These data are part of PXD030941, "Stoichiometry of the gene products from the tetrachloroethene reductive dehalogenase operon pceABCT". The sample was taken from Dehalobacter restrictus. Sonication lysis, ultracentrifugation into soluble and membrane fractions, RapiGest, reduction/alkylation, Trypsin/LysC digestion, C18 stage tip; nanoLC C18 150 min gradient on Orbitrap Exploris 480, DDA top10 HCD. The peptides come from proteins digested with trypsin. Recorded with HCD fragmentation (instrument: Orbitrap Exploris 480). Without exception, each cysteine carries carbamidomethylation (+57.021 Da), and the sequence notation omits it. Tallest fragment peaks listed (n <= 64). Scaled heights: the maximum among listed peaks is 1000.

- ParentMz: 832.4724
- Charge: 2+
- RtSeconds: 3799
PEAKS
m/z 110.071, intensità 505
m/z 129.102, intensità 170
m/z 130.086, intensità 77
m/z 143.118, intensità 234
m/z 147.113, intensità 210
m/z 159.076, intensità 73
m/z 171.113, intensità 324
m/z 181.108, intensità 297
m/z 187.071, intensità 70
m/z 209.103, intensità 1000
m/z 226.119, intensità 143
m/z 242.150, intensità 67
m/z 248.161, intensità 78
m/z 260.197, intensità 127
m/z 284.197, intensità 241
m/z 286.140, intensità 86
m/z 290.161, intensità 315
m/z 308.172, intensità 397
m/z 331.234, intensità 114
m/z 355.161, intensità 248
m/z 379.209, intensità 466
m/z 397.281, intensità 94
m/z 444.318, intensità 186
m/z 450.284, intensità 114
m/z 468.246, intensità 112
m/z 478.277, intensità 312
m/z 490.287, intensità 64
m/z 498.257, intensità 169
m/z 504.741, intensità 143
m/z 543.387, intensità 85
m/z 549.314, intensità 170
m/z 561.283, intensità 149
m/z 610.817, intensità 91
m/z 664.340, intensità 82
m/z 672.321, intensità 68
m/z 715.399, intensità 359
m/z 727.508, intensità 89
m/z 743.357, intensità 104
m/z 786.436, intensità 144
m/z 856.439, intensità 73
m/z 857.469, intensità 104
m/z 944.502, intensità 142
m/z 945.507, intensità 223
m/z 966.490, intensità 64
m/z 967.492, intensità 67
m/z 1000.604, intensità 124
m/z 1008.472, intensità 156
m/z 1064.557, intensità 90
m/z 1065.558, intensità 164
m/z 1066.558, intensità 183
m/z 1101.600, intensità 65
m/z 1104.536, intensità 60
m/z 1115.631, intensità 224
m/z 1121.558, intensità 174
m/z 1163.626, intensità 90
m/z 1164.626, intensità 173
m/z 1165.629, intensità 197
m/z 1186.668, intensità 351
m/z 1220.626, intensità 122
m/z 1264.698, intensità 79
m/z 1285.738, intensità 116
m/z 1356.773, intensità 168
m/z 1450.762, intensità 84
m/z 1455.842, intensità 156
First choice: HAVAVAN(deam)GTDALVLALK, 99%
Modifications: deamidation on N7
Chemical formula: C74H126N20O23
Theoretical neutral mass: 1662.9305 Da
Precursor mass error: -0.1 ppm
Share of listed intensity explained: 71%
Bonds covered: 13 of 16
Protein match: Aminotransferase class I/II-fold pyridoxal phosphate-dependent enzyme (GQ588_13355, A0A857DMF5)
Neutral mass: 1662.930 Da
Peak assignments:
H immonium	110.071
y1-18	129.102
y1-17	130.086
int AV-28	143.118
y1	147.113
int GT	159.076
int AV	171.113
a2	181.108
int AN(deam)	187.071
b2	209.103
int AVA	242.150
y2	260.197
int ALV	284.197
int VAN(deam)	286.140
b3-18	290.161
b3	308.172
y3	331.234
b4	379.209
int ALVL	397.281
y4	444.318
a5	450.284
b5	478.277
b11^2+	504.741
y5	543.387
b6	549.314
b12^2+	561.283
b13^2+	610.817
b7	664.340
y7	727.508
y10	1000.604
b11	1008.472
b12-17	1104.536
y11	1115.631
b12	1121.558
y12	1186.668
b13	1220.626
y13	1285.738
y14	1356.773
y15	1455.842